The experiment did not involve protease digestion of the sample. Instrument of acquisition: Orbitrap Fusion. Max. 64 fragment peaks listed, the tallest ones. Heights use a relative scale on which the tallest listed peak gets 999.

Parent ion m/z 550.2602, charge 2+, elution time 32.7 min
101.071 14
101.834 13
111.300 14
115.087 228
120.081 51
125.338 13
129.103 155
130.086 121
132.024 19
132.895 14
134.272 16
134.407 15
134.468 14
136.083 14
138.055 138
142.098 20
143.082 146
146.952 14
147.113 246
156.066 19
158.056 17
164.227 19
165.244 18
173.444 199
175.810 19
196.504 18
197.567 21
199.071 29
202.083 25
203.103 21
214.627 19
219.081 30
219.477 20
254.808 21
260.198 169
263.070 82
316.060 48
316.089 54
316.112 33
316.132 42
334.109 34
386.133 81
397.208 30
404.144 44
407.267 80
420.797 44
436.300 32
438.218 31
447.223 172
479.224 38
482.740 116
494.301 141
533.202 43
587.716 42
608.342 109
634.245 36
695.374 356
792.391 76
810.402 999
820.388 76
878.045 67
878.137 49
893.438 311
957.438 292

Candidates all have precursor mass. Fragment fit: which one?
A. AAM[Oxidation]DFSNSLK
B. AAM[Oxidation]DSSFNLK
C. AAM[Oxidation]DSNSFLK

Option C: AAM[Oxidation]DSNSFLK. Matched ions (b and y): 7 for A, 8 for B and 10 for C.

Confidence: 99%
Peaks accounted for:
115.087	a2
120.081	immonium F
129.103	y1-H2O
130.086	y1-NH3
143.082	b2
147.113	y1
202.083	int. SN
219.081	int. AM[Oxidation]
260.198	y2
263.070	int. M[Oxidation]D
334.109	int. AM[Oxidation]D
404.144	int. DSNS
407.267	y3
447.223	y8-CH4SO²⁺
479.224	y8²⁺
494.301	y4
608.342	y5
695.374	y6
792.391	y7-H2O
810.402	y7
893.438	y8-CH4SO
957.438	y8